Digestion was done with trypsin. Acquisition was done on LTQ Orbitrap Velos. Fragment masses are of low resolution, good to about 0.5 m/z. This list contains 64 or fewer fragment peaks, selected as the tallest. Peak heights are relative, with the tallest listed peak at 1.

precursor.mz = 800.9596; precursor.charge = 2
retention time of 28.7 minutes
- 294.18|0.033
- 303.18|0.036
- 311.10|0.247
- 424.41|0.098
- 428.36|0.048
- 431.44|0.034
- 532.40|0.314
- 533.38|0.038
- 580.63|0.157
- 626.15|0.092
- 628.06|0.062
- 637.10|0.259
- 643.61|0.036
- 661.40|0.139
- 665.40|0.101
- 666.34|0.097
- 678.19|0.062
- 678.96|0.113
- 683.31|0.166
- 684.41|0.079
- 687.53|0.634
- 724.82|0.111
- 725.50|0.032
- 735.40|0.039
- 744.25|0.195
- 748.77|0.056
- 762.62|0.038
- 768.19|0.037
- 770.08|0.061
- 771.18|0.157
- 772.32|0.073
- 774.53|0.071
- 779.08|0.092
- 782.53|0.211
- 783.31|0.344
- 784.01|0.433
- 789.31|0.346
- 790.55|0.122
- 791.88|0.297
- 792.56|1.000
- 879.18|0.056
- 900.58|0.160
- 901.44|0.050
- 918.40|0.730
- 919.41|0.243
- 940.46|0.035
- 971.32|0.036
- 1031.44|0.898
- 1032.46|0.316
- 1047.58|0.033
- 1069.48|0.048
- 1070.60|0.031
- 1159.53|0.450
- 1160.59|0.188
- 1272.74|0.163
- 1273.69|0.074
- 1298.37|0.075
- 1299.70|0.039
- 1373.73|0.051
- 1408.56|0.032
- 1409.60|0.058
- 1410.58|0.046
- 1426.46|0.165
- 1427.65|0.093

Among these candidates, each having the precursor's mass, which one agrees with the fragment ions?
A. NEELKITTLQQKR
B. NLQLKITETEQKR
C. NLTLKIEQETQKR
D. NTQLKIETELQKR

NLTLKIEQETQKR, option C.

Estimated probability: 99%
Fragment ions: 303.18 y2, 311.10 b3-H2O, 532.40 y4, 533.38 y4 isotope, 580.63 y9++, 637.10 y10++, 661.40 y5, 665.40 b6-H2O, 683.31 b6, 684.41 b6 isotope, 687.53 y11++, 744.25 y12++, 789.31 y6, 791.88 parent-H2O++, 918.40 y7, 919.41 y7 isotope, 940.46 b8, 1031.44 y8, 1032.46 y8 isotope, 1069.48 b9, 1070.60 b9 isotope, 1159.53 y9, 1160.59 y9 isotope, 1272.74 y10, 1273.69 y10 isotope, 1373.73 y11, 1409.60 b12-NH3, 1410.58 b12-NH3 isotope